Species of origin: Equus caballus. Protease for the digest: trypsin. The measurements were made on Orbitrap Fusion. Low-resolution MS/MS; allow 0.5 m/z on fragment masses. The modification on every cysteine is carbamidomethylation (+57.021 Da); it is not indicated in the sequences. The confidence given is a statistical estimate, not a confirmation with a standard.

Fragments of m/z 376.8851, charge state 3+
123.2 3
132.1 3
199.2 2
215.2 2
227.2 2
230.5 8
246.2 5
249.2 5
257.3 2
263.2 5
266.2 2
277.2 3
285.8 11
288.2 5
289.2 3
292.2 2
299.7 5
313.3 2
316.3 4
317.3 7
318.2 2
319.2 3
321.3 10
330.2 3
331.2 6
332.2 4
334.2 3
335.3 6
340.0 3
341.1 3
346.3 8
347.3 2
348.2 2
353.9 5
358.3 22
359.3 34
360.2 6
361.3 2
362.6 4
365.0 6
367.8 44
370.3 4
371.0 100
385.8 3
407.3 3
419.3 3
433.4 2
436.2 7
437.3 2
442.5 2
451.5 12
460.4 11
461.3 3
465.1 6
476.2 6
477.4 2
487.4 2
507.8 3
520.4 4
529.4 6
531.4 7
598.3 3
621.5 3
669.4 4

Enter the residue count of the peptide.
10 residues long.

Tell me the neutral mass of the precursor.
1127.633 Da = 3 × (m/z − 1.00728).

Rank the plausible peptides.
AEHLFATIVK, 99%

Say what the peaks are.
mz,ion
371.0,precursor-H2O+++
359.3,y3
460.4,y4
531.4,y5
360.2,y3 13C
246.2,y2
669.4,b6
598.3,b5
461.3,y4 13C
266.2,y5++

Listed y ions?
y2, y3, y4 and y5.